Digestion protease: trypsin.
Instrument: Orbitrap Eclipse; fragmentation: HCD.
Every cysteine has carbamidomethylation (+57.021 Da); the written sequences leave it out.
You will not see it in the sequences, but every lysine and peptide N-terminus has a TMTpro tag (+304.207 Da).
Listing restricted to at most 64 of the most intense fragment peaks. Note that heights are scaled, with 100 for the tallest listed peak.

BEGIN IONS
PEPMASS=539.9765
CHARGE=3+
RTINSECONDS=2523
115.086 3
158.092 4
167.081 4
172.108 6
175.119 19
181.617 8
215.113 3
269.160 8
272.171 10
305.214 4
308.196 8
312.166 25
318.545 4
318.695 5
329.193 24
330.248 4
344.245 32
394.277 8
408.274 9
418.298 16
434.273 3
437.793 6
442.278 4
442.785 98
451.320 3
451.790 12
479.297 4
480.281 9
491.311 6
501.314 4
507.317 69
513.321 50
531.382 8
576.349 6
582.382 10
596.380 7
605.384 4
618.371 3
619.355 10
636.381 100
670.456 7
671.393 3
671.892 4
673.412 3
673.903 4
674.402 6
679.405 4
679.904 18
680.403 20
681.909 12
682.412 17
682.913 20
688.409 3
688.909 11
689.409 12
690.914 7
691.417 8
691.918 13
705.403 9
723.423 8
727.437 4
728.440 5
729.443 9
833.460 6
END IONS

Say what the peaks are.
158.092 → y1-NH3
175.119 → y1
215.113 → y2-NH3
305.214 → whole tag
308.196 → internal PPL
312.166 → y3-NH3
318.695 → y6^2+
329.193 → y3
344.245 → b3^2+
408.274 → b4^2+
418.298 → b1
442.278 → y4
442.785 → b5-H3PO4^2+
491.311 → b6-H3PO4^2+
507.317 → prec-H3PO4^3+
531.382 → b2
596.380 → b8-H3PO4^2+
619.355 → y6-NH3
636.381 → y6
670.456 → b3-NH3
673.412 → b10-H3PO4^2+
705.403 → y7-H3PO4
833.460 → y8-H3PO4

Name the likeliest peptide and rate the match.
LLRQS[Phospho]PPLPGR, 99%

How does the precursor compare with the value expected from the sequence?
By calculation the m/z is 539.9769, which means an error of -0.7 ppm.

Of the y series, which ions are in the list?
y1, y3, y4 and y6.